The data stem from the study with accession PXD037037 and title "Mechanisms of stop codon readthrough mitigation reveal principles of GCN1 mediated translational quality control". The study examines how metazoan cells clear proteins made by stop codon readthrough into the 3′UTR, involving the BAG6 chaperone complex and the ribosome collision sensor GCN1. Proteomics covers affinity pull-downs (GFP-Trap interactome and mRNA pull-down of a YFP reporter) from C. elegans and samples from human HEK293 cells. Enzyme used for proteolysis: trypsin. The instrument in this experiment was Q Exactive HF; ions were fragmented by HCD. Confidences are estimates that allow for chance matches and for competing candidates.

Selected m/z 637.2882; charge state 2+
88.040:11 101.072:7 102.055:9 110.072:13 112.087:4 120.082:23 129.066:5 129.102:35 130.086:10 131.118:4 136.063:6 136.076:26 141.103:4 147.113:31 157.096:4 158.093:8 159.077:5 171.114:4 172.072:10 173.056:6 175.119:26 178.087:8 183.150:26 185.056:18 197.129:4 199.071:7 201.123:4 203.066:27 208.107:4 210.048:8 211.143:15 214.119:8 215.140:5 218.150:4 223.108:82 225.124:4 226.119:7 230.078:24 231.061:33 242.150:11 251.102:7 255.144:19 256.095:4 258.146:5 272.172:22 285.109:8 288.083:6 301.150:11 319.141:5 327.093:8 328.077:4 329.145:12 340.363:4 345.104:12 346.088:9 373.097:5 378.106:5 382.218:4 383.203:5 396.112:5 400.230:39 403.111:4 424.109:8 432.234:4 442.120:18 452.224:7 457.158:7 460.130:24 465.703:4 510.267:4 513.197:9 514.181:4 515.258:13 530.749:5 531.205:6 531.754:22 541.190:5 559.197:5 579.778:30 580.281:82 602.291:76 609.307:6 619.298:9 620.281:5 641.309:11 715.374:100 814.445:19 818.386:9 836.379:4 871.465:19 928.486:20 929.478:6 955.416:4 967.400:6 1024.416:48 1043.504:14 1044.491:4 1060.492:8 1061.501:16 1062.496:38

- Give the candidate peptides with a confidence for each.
  DDDGGVISDQPR 99%

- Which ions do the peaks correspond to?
  88.040 is a1, 101.072 is Q immonium, 112.087 is R-NH3 immonium, 158.093 is y1-NH3, 175.119 is y1, 203.066 is a2, 214.119 is GGV internal, 230.078 is DGG internal, 231.061 is b2, 255.144 is y2-NH3, 272.172 is y2, 288.083 is DDG internal, 328.077 is b3-H2O, 329.145 is DGGV internal, 345.104 is DDGG internal, 346.088 is b3, 382.218 is y3-H2O, 383.203 is y3-NH3, 400.230 is y3, 403.111 is b4, 442.120 is b5-H2O, 460.130 is b5, 515.258 is y4, 531.205 is a6, 541.190 is b6-H2O, 559.197 is b6, 579.778 is y11 2+, 602.291 is y5, 715.374 is y6, 814.445 is y7, 871.465 is y8, 928.486 is y9, 1043.504 is y10